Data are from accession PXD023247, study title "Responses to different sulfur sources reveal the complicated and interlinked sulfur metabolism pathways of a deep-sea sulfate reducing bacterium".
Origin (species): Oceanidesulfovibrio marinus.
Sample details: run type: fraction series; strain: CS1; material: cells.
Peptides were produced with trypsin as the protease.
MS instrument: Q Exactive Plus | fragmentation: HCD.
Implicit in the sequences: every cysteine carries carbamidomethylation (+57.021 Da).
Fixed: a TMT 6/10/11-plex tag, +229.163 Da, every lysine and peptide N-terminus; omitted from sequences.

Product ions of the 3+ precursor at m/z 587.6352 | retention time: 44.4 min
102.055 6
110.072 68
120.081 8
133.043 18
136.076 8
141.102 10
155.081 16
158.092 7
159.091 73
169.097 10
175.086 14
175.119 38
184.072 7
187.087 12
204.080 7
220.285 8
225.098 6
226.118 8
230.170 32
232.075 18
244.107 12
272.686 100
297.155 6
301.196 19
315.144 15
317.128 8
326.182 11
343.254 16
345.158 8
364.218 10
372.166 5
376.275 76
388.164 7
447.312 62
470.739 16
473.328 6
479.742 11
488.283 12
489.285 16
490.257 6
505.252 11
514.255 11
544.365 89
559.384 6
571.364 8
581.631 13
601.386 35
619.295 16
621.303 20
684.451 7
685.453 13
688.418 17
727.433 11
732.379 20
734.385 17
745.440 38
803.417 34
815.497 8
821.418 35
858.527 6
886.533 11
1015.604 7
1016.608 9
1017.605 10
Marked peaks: y1 +R 175.119 | y5 621.303 | y6 +L 734.385 | y7 +S 821.418 | y8^2+ +H 479.742 | b2 +ME 490.257 | b3 +E 619.295 | b4 +L 732.379 | b5 +A 803.417 | b6^2+ +H 470.739 | b7^2+ +S 514.255 | y1-NH3 158.092 | b7-H2O^2+ 505.252 | parent-H2O^3+ 581.631 | imm. E 102.055 | imm. H 110.072 | whole tag 230.170
Putative peptide: MEELAHSLMEVSR - secure, 99%
Chemical formula: C71[13C]4H126N19[15N]O24S2
Calculated mass: 1759.8800 Da
Bonds covered: 8 of 12
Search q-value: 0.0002
From protein: IclR family transcriptional regulator (DQK91_15270, A0A6P1ZGS5)
Residues: 260-272